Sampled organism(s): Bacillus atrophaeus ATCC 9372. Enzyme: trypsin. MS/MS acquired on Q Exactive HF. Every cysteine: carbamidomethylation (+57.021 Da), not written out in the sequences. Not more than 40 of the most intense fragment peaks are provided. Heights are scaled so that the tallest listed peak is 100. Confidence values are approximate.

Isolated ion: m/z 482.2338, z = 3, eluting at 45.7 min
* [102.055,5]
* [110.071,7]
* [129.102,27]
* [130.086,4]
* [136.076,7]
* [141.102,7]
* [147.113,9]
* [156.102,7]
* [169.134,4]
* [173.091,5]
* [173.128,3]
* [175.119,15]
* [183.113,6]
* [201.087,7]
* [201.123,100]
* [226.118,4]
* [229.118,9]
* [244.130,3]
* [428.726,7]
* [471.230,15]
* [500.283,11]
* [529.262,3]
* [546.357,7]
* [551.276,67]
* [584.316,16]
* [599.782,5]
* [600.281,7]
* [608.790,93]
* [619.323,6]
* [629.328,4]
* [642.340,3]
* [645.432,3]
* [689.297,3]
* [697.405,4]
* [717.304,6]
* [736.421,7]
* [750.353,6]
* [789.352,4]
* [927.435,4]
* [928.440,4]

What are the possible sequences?
DIDGVRCEPVER (very high)

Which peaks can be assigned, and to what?
* 102.055 = immonium E
* 175.119 = y(1)
* 201.123 = a(2)
* 229.118 = b(2)
* 500.283 = y(4)
* 551.276 = y(9)++
* 599.782 = y(10)-H2O++
* 600.281 = y(10)-NH3++
* 608.790 = y(10)++
* 629.328 = y(5)
* 789.352 = y(6)

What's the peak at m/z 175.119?
The peak at m/z 175.119 is the ion y(1), which here means the last residue (R), charge 1+.

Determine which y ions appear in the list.
y1, y4, y5, y6, y9 and y10.

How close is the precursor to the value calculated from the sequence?
The deviation from the calculated m/z of 482.2332 is +1.3 ppm.